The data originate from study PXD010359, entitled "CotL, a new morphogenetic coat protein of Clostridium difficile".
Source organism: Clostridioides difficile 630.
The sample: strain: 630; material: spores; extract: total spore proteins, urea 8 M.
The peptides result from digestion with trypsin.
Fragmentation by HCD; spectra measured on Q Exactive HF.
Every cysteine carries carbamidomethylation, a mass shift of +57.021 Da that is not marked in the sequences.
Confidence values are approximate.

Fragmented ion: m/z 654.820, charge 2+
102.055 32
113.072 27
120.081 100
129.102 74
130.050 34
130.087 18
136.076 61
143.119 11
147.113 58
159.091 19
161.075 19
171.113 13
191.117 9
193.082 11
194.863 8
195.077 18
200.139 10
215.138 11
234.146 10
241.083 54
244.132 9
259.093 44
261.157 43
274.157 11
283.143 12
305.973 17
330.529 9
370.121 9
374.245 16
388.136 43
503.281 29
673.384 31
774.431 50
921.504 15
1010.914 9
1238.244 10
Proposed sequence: (fo)-TEEFTGIEINK - strong, 90%
Theoretical neutral mass: 1307.6245 Da
Cleavages seen: 9 of 10
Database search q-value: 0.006
Source protein: Spore coat protein CotB (cotB, Q18C29)
Interpreted peaks:
  147.11 y1+
  261.16 y2+
  374.25 y3+
  503.28 y4+
  673.38 y6+
  774.43 y7+
  921.50 y8+
  130.05 b1+
  259.09 b2+
  388.14 b3+
  129.10 y1-H2O+
  130.09 y1-NH3+
  244.13 y2-NH3+
  241.08 b2-H2O+
  370.12 b3-H2O+
  102.06 a1+
  143.12 internal-GI-CO
  171.11 internal-GI
  120.08 immonium F